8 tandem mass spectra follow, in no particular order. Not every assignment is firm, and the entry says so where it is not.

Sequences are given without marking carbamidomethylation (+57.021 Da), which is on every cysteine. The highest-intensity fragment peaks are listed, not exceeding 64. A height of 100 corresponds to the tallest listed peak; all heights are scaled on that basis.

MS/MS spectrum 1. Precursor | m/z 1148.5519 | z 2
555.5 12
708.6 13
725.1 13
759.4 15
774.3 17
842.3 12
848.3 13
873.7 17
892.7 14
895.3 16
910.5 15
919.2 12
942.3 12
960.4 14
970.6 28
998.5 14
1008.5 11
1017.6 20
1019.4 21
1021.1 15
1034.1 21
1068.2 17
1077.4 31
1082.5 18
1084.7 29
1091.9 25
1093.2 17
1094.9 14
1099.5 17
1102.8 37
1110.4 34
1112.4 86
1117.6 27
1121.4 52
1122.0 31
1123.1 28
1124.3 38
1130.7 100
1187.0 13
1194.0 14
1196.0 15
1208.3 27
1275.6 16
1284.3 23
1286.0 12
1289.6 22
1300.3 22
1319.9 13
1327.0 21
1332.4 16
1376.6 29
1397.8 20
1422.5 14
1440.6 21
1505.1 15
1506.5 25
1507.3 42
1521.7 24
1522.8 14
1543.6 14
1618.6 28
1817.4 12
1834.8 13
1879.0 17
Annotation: 1112.4 = y21^2+, 1376.6 = y13, 1618.6 = y15, 1521.7 = b15, 1289.6 = y12, 774.3 = y7, 1422.5 = b14, 1522.8 = b15 iso1, 919.2 = b9
Best candidate: ASSSSEQLESSESLVGNTLVDR via the M+1 peak - 0.45
Precursor neutral mass: 2295.089 Da (M+1 peak)

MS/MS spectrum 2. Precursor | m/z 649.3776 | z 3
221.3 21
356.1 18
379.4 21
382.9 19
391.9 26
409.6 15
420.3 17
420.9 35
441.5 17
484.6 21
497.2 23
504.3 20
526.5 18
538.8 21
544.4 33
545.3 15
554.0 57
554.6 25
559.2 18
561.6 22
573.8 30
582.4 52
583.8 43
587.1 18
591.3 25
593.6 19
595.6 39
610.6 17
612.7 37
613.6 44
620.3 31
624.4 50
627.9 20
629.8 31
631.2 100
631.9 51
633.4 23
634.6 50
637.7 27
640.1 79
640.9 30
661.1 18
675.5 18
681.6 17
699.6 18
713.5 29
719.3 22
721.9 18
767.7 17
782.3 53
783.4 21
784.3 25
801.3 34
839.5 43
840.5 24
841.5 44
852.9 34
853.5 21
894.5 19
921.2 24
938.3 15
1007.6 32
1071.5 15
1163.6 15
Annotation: 631.2 = b13^2+, 554.0 = b11^2+, 782.3 = y6, 582.4 = b12^2+, 624.4 = y11^2+, 839.5 = y7, 852.9 = y15^2+, 1007.6 = b10, 391.9 = y6^2+, 840.5 = y7 iso1, 783.4 = y6 iso1, 504.3 = b10^2+, 894.5 = b9, 526.5 = y9^2+, 420.3 = y7^2+, 938.3 = y8, 1163.6 = b12
Best candidate: ALGIETIPVLVGPFSYLR via the M+1 peak - 0.90
Theoretical neutral mass: 1944.1084 Da
Cleavages seen: 7 of 17
Organism: Ceratopteris richardii
Precursor neutral mass: 1945.111 Da (M+1 peak)

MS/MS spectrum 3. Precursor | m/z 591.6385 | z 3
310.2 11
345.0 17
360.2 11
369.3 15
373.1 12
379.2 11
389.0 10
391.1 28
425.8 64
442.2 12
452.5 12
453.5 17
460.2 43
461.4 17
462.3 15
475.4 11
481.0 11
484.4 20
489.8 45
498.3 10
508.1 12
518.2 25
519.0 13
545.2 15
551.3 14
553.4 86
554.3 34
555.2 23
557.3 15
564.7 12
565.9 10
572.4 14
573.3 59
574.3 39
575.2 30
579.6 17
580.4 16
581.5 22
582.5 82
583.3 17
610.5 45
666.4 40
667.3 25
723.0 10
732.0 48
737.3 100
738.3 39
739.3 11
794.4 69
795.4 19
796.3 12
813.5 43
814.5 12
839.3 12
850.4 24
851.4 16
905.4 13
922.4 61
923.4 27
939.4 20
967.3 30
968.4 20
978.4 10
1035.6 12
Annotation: 737.3 = b6, 582.5 = y9^2+, 794.4 = y6, 425.8 = b7^2+, 922.4 = y7, 732.0 = b12^2+, 489.8 = b8^2+, 610.5 = b10^2+, 813.5 = b13^2+, 666.4 = y5, 738.3 = b6 iso1, 923.4 = y7 iso1, 518.2 = y8^2+, 850.4 = b7, 795.4 = y6 iso1, 851.4 = b7 iso1, 369.3 = b6^2+, 508.1 = b4, 1035.6 = y8, 310.2 = y2, 379.2 = b3, 723.0 = b12-18^2+, 978.4 = b8
Best candidate: HQIETQIQQINEYK via the M+1 peak - 0.99
Theoretical neutral mass: 1770.8901 Da
Cleavages seen: 10 of 13
Organism: Ceratopteris richardii
Precursor neutral mass: 1771.894 Da (M+1 peak)

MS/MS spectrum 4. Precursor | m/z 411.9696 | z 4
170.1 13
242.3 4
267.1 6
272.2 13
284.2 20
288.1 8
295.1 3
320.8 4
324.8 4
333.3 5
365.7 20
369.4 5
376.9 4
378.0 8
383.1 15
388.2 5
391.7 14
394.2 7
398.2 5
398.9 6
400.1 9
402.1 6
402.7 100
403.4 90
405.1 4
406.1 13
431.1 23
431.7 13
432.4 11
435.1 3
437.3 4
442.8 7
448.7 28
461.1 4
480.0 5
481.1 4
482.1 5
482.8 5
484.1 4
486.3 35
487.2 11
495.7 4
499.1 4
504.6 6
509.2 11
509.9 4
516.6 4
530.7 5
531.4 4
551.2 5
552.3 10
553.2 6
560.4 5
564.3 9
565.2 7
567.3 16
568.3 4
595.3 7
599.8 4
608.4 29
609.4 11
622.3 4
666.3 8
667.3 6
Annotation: 486.3 = y13^3+, 608.4 = y11^2+ or b5-18, 431.1 = y7^2+, 284.2 = y5^2+, 365.7 = y6^2+, 567.3 = y5, 383.1 = y3, 391.7 = b7^2+, 272.2 = a2, 406.1 = y11^3+, 509.2 = y9^2+, 666.3 = b6-17, 568.3 = y5 iso1
Best candidate: WLKPTGVMYPSHAR via the M+2 peak - 0.99
Theoretical neutral mass: 1641.8450 Da
Cleavages seen: 7 of 13
Organism: Ceratopteris richardii
Precursor neutral mass: 1643.849 Da (M+2 peak)

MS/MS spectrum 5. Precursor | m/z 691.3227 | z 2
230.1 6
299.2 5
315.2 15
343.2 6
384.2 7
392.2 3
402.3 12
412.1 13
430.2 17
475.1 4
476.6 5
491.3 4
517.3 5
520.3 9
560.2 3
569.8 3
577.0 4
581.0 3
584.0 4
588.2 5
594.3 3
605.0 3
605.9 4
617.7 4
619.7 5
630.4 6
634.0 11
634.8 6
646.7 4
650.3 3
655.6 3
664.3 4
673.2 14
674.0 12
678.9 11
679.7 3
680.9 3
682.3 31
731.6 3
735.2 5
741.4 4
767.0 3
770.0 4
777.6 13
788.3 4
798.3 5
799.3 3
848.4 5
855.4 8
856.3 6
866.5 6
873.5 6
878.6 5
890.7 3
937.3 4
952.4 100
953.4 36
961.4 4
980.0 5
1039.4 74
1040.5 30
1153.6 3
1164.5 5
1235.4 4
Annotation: 952.4 = y9, 1039.4 = y10, 953.4 = y9 iso1, 682.3 = parent-18^2+, 1040.5 = y10 iso1, 430.2 = b5, 315.2 = a4 or y3-18, 412.1 = b5-18, 402.3 = a5, 634.0 = y13^2+, 520.3 = y10^2+, 855.4 = y8, 343.2 = b4, 230.1 = b3, 798.3 = y7, 1164.5 = b12, 1235.4 = b13, 741.4 = y6, 788.3 = b9, 594.3 = y5, 799.3 = y7 iso1
Best candidate: N(+0.98)GGISPGGFNFDAK - 0.98
Theoretical neutral mass: 1380.6310 Da
Precursor error: -0.1 ppm
Cleavages seen: 10 of 13
Organism: Ceratopteris richardii
Precursor neutral mass: 1380.631 Da

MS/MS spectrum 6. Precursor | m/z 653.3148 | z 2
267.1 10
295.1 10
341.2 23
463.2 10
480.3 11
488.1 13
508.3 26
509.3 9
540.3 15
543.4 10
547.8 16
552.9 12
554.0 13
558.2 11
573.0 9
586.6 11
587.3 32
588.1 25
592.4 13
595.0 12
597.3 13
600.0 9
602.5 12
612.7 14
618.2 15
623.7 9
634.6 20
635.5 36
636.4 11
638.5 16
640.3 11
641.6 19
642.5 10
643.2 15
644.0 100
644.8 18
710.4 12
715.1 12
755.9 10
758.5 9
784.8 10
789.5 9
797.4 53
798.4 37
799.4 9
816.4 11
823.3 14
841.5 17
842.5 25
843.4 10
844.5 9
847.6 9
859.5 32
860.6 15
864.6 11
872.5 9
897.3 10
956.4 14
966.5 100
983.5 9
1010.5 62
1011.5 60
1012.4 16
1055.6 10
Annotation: 644.0 = parent-18^2+, 1010.5 = y10, 797.4 = y7, 587.3 = y11^2+, 508.3 = b5, 823.3 = b8, 597.3 = y5, 595.0 = b6, 710.4 = y6, 267.1 = a2, 295.1 = b2, 509.3 = b5 iso1
Best candidate: MYGGVSLDSFTK via the M+1 peak - 0.99
Theoretical neutral mass: 1303.6118 Da
Cleavages seen: 6 of 11
Organism: Ceratopteris richardii
Precursor neutral mass: 1304.615 Da (M+1 peak)

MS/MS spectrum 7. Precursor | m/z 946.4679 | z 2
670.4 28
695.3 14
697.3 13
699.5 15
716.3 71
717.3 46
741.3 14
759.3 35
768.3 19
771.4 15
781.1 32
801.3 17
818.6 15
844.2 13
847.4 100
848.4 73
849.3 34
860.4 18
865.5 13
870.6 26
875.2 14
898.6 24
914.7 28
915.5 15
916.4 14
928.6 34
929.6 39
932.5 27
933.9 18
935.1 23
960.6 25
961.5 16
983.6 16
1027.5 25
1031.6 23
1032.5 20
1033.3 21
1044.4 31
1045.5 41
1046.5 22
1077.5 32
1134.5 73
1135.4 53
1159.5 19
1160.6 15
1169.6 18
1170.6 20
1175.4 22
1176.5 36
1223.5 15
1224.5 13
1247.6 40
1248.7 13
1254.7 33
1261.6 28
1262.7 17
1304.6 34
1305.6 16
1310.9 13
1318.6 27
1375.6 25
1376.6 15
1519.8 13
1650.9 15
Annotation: 847.4 = y7, 716.3 = y6, 1045.5 = b9, 1176.5 = b10, 932.5 = b8, 1027.5 = b9-18, 960.6 = y8, 1031.6 = y9, 1046.5 = b9 iso1, 768.3 = y13^2+, 1159.5 = b10-17, 961.5 = y8 iso1, 1160.6 = b10-17 iso1
Best candidate: ENIDQ(+0.98)FLAIMPEDSLR - 0.20 or EN(+0.98)IDQFLAIMPEDSLR - 0.20 or ENIDQFLAIMPEDSLR via the M+1 peak - 0.05
Precursor neutral mass: 1890.921 Da

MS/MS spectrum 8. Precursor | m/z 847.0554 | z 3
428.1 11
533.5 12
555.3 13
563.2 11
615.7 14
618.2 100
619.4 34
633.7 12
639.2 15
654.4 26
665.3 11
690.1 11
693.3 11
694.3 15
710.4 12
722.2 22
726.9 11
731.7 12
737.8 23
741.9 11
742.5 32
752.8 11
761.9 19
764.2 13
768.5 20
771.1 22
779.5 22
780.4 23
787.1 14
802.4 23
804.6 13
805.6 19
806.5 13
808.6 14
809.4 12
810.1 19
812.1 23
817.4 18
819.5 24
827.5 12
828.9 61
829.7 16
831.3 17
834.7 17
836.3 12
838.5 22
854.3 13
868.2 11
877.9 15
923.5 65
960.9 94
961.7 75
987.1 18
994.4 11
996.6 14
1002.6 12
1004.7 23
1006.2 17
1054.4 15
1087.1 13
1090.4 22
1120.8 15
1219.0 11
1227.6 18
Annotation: 618.2 = y5, 960.9 = b18^2+, 619.4 = y5 iso1, 654.4 = y12^2+, 1004.7 = y18^2+, 831.3 = b7, 694.3 = b6, 804.6 = y7, 854.3 = y16^2+, 868.2 = b16^2+, 693.3 = b13^2+
Best candidate: AMSLQYHPESSPGPHDADPAFQR via the M+1 peak - 0.90
Theoretical neutral mass: 2537.1394 Da
Cleavages seen: 7 of 22
Organism: Ceratopteris richardii
Precursor neutral mass: 2538.144 Da (M+1 peak)

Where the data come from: The sample was sourced from Ceratopteris richardii. Proteolytic enzyme: trypsin. Spectrometer: Orbitrap Fusion. Expect fragment mass errors of up to 0.5 m/z.